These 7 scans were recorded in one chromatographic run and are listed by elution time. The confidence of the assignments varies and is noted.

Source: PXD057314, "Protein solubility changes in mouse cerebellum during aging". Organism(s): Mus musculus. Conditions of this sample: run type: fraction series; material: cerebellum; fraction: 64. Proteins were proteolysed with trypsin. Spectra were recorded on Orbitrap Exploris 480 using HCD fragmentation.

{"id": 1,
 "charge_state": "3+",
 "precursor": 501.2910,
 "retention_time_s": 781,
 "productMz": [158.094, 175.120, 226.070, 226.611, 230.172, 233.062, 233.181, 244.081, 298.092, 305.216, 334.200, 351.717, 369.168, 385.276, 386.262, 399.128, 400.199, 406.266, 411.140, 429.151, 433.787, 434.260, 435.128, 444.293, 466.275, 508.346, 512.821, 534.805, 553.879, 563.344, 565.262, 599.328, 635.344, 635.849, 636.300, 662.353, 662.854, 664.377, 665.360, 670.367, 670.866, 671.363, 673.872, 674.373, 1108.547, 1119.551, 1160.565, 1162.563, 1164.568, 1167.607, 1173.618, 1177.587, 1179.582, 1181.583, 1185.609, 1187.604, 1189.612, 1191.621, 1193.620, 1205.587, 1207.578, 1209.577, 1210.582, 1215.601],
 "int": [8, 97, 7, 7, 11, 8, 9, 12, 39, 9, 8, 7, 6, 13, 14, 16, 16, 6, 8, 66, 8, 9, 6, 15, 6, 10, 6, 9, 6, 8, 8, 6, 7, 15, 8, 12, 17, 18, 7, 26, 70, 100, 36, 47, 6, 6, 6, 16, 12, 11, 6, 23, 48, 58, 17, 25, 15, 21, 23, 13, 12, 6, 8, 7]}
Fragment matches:
* 158.094 = y1-NH3
* 175.120 = y1
* 305.216 = intact tag
* 406.266 = a1
* 433.787 = b2²⁺
* 434.260 = b1
* 512.821 = b4²⁺
* 534.805 = y7²⁺
* 563.344 = b5²⁺
* 565.262 = y5
* 636.300 = y6
* 664.377 = b7²⁺
Peptide candidates:
- (tmtpro)-EK(tmtpro)ASTSDR | fairly high, 90%
PTMs: a TMTpro tag on the N-terminus and a TMTpro tag on K2; Mass error: +7.9 ppm; Intensity explained: 17%; Taxon: Mus musculus; Order not fixed by the main ion series: S6-D7

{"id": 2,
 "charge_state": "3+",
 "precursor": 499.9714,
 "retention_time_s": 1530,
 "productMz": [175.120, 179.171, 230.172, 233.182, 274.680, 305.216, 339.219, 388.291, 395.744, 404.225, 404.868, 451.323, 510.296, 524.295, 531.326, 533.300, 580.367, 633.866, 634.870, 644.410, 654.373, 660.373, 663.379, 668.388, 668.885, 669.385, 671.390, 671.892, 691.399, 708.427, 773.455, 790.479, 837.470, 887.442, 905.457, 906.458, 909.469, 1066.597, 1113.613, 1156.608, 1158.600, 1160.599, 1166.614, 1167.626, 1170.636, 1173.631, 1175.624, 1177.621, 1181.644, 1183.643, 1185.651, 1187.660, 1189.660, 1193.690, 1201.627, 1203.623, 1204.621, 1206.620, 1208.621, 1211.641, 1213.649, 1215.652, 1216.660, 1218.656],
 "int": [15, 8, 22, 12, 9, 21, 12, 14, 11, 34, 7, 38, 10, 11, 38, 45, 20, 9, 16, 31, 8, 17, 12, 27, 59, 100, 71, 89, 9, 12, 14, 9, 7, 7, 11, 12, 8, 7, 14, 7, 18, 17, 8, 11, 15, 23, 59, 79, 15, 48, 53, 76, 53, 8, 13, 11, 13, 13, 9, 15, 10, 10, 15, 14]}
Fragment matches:
* 274.680 = b2²⁺
* 305.216 = intact tag
* 395.744 = b4²⁺
* 451.323 = y1
* 524.295 = b6²⁺
* 531.326 = b2-NH3
* 580.367 = y2
* 644.410 = b3-NH3
* 691.399 = y3-NH3
* 708.427 = y3
* 773.455 = b4-NH3
* 790.479 = b4
* 837.470 = y4
Peptide candidates:
- (tmtpro)-SRLEQEK(tmtpro) | fairly high, 85%
PTMs: a TMTpro tag on the N-terminus and a TMTpro tag on K7; Mass error: +7.7 ppm; Intensity explained: 15%; Taxon: Mus musculus; Order not fixed by the main ion series: S1-R2

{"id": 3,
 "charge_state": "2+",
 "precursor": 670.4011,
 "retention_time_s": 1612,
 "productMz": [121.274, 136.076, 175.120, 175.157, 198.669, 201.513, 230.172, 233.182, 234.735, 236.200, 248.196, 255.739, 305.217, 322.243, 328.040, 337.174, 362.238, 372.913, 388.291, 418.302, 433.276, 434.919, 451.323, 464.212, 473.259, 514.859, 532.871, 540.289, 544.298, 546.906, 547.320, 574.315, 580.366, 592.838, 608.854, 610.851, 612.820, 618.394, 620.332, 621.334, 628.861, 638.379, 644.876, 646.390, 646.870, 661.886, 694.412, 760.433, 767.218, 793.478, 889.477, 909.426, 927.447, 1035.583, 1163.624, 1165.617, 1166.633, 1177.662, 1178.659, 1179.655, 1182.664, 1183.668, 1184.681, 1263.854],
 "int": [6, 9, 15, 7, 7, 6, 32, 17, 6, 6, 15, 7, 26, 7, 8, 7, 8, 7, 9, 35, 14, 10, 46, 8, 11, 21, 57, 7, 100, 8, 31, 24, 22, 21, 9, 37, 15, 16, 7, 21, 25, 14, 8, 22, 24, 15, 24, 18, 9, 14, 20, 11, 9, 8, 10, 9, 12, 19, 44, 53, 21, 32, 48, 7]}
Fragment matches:
* 305.217 = intact tag
* 362.238 = b1
* 433.276 = b2
* 451.323 = y1
* 547.320 = b3
* 580.366 = y2
* 618.394 = a4
* 646.390 = b4
* 661.886 = precursor-NH3²⁺
* 694.412 = y3
* 760.433 = b5
* 793.478 = y4
* 889.477 = b6
Peptide candidates:
- (tmtpro)-GANVNEK(tmtpro) | fairly high, 90%
PTMs: a TMTpro tag on the N-terminus and a TMTpro tag on K7; Mass error: +9.2 ppm; Intensity explained: 23%; Taxon: Mus musculus; Order not fixed by the main ion series: none

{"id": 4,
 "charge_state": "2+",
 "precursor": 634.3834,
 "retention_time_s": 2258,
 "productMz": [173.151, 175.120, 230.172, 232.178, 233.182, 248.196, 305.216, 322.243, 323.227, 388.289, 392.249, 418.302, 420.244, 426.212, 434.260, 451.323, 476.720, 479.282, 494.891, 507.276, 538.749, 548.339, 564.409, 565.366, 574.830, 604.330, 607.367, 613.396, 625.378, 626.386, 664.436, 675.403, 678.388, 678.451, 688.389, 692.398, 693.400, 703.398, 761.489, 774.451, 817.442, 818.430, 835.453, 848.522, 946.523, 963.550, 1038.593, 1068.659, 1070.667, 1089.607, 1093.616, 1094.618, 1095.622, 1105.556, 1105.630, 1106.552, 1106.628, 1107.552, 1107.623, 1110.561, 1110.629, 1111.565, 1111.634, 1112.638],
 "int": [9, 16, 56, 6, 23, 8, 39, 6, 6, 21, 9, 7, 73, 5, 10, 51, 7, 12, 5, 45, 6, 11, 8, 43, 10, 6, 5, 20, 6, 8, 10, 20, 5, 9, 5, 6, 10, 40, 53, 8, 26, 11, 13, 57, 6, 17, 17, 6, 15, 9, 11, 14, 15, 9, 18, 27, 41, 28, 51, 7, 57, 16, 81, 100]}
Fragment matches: no assignments
Peptide candidates: no reliable match

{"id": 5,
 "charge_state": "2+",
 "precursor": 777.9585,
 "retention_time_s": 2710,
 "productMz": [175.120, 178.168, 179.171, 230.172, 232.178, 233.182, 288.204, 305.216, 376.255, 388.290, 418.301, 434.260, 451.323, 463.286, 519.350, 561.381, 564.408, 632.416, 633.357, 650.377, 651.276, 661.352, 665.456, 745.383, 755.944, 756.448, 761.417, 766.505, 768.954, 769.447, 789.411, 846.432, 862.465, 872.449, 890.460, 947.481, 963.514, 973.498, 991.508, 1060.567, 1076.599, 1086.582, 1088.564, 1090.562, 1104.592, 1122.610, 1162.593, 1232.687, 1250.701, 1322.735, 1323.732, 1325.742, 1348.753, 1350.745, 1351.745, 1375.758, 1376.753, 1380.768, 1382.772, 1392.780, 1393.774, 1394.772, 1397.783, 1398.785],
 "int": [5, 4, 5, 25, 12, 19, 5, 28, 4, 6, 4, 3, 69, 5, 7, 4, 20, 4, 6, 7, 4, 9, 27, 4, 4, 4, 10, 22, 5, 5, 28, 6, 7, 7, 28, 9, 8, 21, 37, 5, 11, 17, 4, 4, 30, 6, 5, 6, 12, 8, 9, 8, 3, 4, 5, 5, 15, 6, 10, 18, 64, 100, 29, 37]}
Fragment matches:
* 305.216 = intact tag
* 434.260 = b1
* 451.323 = y1
* 564.408 = y2
* 633.357 = b3
* 665.456 = y3
* 768.954 = precursor-H2O²⁺
* 769.447 = precursor-NH3²⁺
* 862.465 = a5
* 872.449 = b5-H2O
* 890.460 = b5
* 963.514 = a6
* 973.498 = b6-H2O
* 991.508 = b6
* 1076.599 = a7
* 1086.582 = b7-H2O
* 1104.592 = b7
Peptide candidates:
- (tmtpro)-EQAEQTLK(tmtpro) | low, 50%

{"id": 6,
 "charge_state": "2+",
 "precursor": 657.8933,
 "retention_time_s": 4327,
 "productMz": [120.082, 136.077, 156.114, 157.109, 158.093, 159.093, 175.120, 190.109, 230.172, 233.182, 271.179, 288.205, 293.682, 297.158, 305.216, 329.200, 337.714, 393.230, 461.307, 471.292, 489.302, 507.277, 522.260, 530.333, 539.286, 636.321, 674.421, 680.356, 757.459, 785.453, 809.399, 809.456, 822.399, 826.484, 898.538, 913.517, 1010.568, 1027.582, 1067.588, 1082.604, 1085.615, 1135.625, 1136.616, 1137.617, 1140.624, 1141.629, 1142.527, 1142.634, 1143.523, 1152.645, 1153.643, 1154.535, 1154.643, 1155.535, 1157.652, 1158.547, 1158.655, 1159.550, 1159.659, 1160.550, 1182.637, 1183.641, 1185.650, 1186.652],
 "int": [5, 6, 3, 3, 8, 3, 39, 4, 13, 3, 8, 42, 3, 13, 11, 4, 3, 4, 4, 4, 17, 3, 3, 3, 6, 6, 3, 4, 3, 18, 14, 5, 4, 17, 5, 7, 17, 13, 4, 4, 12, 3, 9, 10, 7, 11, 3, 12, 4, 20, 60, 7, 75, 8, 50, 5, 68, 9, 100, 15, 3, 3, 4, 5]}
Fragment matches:
* 157.109 = y1-H2O
* 158.093 = y1-NH3
* 175.120 = y1
* 271.179 = y2-NH3
* 288.205 = y2
* 297.158 = PAQ internal
* 305.216 = intact tag
* 461.307 = a2
* 471.292 = b2-H2O
* 489.302 = b2
* 530.333 = y4
* 539.286 = PAQLE internal
* 757.459 = a5
* 785.453 = b5
* 809.456 = y7-NH3
* 826.484 = y7
* 898.538 = b6
* 913.517 = y8
* 1027.582 = b7
Peptide candidates:
- (tmtpro)-PSPAQLELR | fairly high, 90%
PTMs: a TMTpro tag on the N-terminus; Mass error: +7.0 ppm; Intensity explained: 27%; Order not fixed by the main ion series: P3-Q5

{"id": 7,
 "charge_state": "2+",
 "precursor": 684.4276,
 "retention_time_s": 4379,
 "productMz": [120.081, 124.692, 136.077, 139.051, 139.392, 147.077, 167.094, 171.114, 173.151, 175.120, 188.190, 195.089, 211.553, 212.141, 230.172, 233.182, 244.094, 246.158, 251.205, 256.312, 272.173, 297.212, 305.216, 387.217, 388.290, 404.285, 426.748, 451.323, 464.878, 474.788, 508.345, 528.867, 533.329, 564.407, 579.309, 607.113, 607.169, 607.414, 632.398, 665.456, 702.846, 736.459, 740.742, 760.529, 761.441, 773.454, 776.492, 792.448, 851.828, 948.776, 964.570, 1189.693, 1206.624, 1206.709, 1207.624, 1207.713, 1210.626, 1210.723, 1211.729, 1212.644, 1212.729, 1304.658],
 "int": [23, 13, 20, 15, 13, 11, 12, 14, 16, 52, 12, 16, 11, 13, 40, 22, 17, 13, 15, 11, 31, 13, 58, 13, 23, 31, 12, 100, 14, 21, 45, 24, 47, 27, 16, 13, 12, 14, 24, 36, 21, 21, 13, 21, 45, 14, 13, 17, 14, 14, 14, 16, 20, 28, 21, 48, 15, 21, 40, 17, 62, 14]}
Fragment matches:
* 305.216 = intact tag
* 404.285 = b1
* 451.323 = y1
* 508.345 = y2
* 533.329 = b2
* 607.414 = y3
* 632.398 = b3
* 736.459 = y4
* 761.441 = b4
* 964.570 = y6
Peptide candidates:
- (tmtpro)-VEVEVGK(tmtpro) | fairly high, 85%
PTMs: a TMTpro tag on the N-terminus and a TMTpro tag on K7; Mass error: +6.5 ppm; Intensity explained: 28%; Taxon: Mus musculus; Order not fixed by the main ion series: none